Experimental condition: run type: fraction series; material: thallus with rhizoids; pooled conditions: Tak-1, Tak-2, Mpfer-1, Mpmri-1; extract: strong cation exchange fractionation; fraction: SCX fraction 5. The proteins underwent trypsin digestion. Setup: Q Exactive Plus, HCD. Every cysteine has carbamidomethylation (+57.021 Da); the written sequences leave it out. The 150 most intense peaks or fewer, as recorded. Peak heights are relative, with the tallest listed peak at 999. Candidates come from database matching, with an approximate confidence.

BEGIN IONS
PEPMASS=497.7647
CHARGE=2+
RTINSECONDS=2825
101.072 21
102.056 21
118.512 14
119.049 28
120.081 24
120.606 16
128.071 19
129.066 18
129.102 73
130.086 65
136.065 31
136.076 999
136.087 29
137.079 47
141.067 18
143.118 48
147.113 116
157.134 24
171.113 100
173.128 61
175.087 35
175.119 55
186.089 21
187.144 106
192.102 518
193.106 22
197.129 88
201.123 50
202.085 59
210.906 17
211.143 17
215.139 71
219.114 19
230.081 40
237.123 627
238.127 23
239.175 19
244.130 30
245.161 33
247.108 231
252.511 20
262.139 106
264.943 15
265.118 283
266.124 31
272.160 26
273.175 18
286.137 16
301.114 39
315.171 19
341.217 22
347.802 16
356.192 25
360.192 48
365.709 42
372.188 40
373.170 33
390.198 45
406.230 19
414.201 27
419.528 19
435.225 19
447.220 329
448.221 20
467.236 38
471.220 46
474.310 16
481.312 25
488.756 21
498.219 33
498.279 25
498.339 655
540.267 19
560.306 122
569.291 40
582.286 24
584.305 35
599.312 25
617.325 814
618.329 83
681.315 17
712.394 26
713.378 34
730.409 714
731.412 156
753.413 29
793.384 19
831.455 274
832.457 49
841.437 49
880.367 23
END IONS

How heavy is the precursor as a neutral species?
(m/z − 1.00728) × 2 = 993.515 Da.

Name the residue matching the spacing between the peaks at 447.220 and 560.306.
Observed 113.086, residue mass 113.084, matched to leucine or isoleucine (L/I).

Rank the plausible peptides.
{"YTIGLGQDK": "very high"}

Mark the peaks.
101.072 -> Imm-Q, 129.102 -> y1-H2O, 130.086 -> y1-NH3, 136.076 -> Imm-Y, 137.079 -> Imm-Y isotope, 143.118 -> internal-IG-CO, 147.113 -> y1, 171.113 -> internal-IG, 186.089 -> internal-GQ, 187.144 -> internal-TI-CO, 197.129 -> internal-TI-H2O, 215.139 -> internal-TI, 237.123 -> a2, 238.127 -> a2 isotope, 244.130 -> y2-H2O, 247.108 -> b2-H2O, 262.139 -> y2, 265.118 -> b2, 266.124 -> b2 isotope, 272.160 -> internal-TIG, 301.114 -> internal-GQD, 341.217 -> internal-IGLG, 356.192 -> internal-GLGQ, 360.192 -> b3-H2O, 365.709 -> y7++, 372.188 -> y3-H2O, 373.170 -> y3-NH3, 390.198 -> y3, 414.201 -> internal-LGQD, 435.225 -> b4, 447.220 -> y4, 448.221 -> y4 isotope, 488.756 -> parent-H2O++, 560.306 -> y5, 599.312 -> y6-H2O, 617.325 -> y6, 618.329 -> y6 isotope, 712.394 -> y7-H2O, 713.378 -> y7-NH3, 730.409 -> y7, 731.412 -> y7 isotope, 831.455 -> y8, 832.457 -> y8 isotope